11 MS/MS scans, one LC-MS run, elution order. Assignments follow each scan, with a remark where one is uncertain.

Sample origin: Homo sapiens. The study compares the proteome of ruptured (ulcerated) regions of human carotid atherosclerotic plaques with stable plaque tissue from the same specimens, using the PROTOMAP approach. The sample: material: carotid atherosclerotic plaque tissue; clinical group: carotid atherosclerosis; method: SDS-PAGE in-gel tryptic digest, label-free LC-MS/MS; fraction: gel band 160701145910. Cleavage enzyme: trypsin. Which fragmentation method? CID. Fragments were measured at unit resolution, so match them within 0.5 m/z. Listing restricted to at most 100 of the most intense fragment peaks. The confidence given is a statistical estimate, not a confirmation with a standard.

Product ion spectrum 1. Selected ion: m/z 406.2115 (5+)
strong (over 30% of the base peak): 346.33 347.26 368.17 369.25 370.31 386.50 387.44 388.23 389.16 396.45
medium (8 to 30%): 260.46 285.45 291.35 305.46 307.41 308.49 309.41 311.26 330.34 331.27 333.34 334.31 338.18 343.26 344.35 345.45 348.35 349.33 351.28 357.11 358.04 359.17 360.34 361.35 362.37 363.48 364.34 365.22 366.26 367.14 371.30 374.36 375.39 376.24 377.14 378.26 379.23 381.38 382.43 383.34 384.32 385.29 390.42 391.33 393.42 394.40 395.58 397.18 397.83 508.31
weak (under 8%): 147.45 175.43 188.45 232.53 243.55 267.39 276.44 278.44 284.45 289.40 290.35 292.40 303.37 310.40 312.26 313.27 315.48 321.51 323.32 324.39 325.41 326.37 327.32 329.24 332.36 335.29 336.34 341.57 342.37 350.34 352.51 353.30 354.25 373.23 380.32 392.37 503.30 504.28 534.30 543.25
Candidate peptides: no reliable match

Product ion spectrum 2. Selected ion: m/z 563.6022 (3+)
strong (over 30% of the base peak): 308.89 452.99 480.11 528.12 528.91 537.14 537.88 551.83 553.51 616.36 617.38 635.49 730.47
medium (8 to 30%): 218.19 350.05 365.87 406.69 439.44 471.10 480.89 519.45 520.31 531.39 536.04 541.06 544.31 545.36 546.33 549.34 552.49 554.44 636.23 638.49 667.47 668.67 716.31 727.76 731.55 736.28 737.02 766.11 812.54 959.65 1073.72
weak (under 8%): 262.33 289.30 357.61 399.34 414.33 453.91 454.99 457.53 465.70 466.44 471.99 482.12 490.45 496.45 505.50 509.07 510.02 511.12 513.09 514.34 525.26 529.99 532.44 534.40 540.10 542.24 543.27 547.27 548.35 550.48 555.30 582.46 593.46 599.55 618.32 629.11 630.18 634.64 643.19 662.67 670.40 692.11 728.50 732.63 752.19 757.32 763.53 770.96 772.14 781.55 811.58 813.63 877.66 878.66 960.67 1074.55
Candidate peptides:
1) GTVRPAN[+0.9840]DFNPDADAK	probable
Mods: deamidation on N7; Bonds covered: 9 of 15
Annotated peaks:
mz,ion
218.19,y2
308.89,y6^2+
365.87,y7^2+
406.69,b8^2+
414.33,b4
439.44,y8^2+
480.11,b9^2+
519.45,y5
537.14,b10^2+
582.46,b6
616.36,y6
617.38,y6 iso1
638.49,y12^2+
716.31,y13^2+
730.47,y7
731.55,y7 iso1
736.28,b14^2+
766.11,y14^2+
812.54,b8
813.63,b8 iso1
959.65,b9
960.67,b9 iso1
1073.72,b10
1074.55,b10 iso1

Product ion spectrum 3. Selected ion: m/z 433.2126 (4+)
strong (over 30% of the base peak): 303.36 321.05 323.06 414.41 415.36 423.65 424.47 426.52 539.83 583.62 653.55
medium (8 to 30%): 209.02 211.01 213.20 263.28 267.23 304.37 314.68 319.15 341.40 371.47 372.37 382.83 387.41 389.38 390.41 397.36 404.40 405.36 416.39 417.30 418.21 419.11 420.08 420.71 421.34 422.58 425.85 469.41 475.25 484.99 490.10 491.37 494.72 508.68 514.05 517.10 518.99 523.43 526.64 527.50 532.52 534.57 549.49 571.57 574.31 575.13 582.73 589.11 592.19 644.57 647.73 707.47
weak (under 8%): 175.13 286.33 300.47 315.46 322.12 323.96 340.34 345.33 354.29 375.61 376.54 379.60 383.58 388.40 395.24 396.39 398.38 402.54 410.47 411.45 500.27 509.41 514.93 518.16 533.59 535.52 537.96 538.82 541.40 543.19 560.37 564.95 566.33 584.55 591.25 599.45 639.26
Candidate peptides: not identified

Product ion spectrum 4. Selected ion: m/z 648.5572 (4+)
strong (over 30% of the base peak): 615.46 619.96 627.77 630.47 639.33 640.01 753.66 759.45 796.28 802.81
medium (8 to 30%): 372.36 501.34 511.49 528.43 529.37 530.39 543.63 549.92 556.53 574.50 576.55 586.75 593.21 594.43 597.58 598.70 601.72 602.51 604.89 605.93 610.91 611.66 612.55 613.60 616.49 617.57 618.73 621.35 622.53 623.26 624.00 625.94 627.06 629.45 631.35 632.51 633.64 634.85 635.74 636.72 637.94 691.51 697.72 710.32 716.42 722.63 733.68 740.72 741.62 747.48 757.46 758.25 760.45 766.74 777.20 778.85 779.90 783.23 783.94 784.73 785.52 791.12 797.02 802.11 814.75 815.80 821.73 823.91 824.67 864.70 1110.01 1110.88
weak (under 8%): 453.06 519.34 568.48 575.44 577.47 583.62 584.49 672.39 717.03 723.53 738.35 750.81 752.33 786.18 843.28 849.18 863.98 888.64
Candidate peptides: unknown

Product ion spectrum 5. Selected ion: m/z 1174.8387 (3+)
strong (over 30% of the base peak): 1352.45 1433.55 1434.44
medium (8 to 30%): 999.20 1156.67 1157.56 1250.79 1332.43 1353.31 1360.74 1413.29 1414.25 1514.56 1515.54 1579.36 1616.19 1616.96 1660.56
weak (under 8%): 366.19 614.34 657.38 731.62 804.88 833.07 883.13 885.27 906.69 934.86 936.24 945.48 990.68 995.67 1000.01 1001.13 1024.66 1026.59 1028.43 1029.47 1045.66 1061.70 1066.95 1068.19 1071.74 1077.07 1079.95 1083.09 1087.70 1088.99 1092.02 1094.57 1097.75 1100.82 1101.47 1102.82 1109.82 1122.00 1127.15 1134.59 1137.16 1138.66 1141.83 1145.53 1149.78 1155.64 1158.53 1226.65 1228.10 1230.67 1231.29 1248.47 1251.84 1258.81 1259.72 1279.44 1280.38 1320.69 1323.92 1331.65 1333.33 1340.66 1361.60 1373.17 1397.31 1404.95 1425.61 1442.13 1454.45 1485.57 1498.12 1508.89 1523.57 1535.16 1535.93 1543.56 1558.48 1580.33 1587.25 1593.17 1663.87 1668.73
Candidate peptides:
1) DYFMPC[+57.0215]PGRGHGHRNGTGHGNSTHHGPEYMR picked at isotope +3	outside chance
2) DYFMPC[+57.0215]PGRGHGHRN[+0.9840]GTGHGNSTHHGPEYMR picked at isotope +2	outside chance
3) DYFMPC[+57.0215]PGRGHGHRNGTGHGN[+0.9840]STHHGPEYMR picked at isotope +2	outside chance
The extra dalton could be deamidation or an isotope peak.
Annotated peaks (top candidate):
mz,ion
999.20,b18^2+
1413.29,b26^2+
1433.55,y26^2+
1668.73,b14

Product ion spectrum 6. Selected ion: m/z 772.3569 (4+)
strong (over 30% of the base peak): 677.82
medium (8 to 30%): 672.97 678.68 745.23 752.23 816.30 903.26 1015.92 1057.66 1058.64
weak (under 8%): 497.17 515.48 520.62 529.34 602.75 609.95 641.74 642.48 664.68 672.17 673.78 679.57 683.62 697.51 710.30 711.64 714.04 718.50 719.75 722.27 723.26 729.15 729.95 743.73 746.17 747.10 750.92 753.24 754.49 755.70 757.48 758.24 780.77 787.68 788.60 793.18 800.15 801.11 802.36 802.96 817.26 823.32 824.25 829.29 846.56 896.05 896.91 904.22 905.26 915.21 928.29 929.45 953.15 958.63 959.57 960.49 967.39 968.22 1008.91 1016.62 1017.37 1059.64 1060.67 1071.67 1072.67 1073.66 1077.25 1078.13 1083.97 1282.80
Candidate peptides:
1) KLYDYC[+57.0215]DVPQC[+71.0371]AAPSFDC[+57.0215]GKPQVEPK	outside chance
Annotated peaks:
mz,ion
677.82,y18^3+
745.23,y13^2+
800.15,b13^2+
816.30,y15^2+
903.26,y16^2+
1015.92,y18^2+
1057.66,b8
1058.64,b8 iso1

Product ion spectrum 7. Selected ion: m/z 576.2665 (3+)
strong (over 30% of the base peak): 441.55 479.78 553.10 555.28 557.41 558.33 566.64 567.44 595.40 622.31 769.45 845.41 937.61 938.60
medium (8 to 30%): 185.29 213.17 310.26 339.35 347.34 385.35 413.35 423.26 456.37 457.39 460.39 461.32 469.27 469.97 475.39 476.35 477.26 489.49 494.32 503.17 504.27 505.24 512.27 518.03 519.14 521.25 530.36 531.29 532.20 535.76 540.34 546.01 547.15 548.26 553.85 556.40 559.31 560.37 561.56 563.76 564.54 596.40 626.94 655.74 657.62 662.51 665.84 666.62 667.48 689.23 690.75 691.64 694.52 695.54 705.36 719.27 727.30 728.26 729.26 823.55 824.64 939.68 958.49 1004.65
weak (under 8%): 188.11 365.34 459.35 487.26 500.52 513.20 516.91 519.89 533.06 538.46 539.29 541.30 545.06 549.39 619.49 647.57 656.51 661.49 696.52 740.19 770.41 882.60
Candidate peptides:
1) GE[+14.0157]C[+57.0215]QAEGVLFFQGDR	outside chance
2) GEC[+57.0215]QAE[+14.0157]GVLFFQGDR	outside chance
The doubt is over which residue is modified.
Annotated peaks (top candidate):
mz,ion
347.34,y3
423.26,b8^2+
441.55,y7^2+
475.39,y4
479.78,b9^2+
519.89,y9^2+
553.10,b10^2+
622.31,y5
626.94,b11^2+
689.23,b6
719.27,b13^2+
769.45,y6
770.41,y6 iso1
845.41,b8
882.60,y7
958.49,b9

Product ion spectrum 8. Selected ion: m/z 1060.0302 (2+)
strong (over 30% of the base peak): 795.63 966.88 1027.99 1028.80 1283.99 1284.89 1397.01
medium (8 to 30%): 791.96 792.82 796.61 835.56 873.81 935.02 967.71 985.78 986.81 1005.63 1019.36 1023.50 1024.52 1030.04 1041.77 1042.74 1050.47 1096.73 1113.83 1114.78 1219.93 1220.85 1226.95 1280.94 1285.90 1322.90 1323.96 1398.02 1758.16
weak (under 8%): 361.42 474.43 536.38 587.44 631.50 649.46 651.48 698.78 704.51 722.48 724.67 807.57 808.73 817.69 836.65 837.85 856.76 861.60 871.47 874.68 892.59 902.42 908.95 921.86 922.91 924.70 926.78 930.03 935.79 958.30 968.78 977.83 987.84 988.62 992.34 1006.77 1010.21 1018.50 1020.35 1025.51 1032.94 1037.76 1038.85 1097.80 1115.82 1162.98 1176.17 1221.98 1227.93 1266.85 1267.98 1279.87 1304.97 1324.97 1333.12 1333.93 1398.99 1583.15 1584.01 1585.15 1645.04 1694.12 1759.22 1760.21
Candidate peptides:
1) ADGEYWLGLQ[+0.9840]NM[+15.9949]HLLTLK	uncertain
2) ADGEYWLGLQN[+0.9840]M[+15.9949]HLLTLK	outside chance
3) ADGEYWLGLQNM[+15.9949]HLLTLK picked at isotope +1	outside chance
Annotated peaks (top candidate):
mz,ion
361.42,y3
474.43,y4
536.38,b5
587.44,y5
704.51,b6-H2O
722.48,b6
724.67,y6
792.82,y13^2+
807.57,a7
835.56,b7
836.65,b7 iso1
892.59,b8
966.88,y16^2+
985.78,y8
986.81,y8 iso1
1005.63,b9
1006.77,b9 iso1
1096.73,y9-H2O
1266.85,y11-H2O
1284.89,y11
1285.90,y11 iso1

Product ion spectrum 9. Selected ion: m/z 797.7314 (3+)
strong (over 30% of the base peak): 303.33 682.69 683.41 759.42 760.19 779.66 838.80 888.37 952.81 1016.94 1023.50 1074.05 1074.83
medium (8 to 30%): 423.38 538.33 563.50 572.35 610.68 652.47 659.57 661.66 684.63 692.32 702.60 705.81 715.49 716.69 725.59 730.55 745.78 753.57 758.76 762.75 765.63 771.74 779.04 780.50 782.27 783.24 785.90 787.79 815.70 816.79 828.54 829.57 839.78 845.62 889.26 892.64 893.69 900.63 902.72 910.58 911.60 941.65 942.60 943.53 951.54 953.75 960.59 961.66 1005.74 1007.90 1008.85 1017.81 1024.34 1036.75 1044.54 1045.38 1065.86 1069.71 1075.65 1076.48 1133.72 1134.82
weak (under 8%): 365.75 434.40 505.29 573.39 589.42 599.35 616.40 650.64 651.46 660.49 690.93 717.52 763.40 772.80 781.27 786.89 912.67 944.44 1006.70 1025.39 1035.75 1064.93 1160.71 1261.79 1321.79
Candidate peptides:
1) DKDQEVLLQTFLDDASPGDKR picked at isotope +1	uncertain
2) DKDQEVLLQ[+0.9840]TFLDDASPGDKR	outside chance
Annotated peaks (top candidate):
mz,ion
303.33,y2
365.75,y7^2+
423.38,y8^2+
572.35,y5
573.39,y5 iso1
599.35,b5-NH3
616.40,b5
650.64,b11-H2O^2+
659.57,y6 or b11^2+
661.66,y12^2+
715.49,b6
725.59,y13^2+
730.55,y7
759.42,y20^3+
782.27,y14^2+
828.54,b7
838.80,y15^2+
845.62,y8
888.37,y16^2+
941.65,b8
952.81,y17^2+
960.59,y9
961.66,y9 iso1
1016.94,y18^2+
1035.75,b19-H2O^2+
1044.54,b19^2+
1069.71,b9
1074.05,y19^2+
1321.79,y12

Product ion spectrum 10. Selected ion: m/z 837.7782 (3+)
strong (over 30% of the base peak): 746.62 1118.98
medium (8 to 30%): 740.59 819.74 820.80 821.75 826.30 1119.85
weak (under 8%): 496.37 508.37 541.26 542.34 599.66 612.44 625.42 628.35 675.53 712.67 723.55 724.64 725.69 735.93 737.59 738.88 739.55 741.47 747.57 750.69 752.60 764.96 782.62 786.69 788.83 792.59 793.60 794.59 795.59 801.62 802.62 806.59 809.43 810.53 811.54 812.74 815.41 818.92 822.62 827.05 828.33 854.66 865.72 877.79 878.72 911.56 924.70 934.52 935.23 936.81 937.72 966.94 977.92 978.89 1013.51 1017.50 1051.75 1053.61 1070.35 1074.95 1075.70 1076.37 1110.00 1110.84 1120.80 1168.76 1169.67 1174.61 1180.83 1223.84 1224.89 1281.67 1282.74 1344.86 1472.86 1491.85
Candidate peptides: none found

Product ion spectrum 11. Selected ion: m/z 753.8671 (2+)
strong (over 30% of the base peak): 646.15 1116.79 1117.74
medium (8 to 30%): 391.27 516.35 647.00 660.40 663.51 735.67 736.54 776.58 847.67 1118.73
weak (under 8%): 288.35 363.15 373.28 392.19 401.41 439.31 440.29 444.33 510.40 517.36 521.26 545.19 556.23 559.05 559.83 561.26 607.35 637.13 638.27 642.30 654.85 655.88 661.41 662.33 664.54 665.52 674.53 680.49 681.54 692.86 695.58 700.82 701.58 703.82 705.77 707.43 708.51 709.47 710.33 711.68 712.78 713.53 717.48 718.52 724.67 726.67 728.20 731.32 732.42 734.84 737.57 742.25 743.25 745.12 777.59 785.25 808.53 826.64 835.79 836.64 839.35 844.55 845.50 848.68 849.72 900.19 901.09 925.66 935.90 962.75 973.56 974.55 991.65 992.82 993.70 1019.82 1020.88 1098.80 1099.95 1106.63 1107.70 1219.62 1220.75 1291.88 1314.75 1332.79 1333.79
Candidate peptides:
1) TDC[+71.0371]PGDALFDLLR	favoured
Annotated peaks:
mz,ion
373.28,b3-H2O
391.27,b3
392.19,b3 iso1
401.41,y3
516.35,y4
559.05,y10^2+
646.15,y11^2+
660.40,b6
661.41,b6 iso1
663.51,y5
664.54,y5 iso1
713.53,b7-H2O
731.32,b7
732.42,b7 iso1
776.58,y6
777.59,y6 iso1
844.55,b8
845.50,b8 iso1
847.67,y7
848.68,y7 iso1
991.65,b9
1019.82,y9
1020.88,y9 iso1
1106.63,b10
1107.70,b10 iso1
1116.79,y10
1117.74,y10 iso1
1219.62,b11
1220.75,b11 iso1
1332.79,b12
1333.79,b12 iso1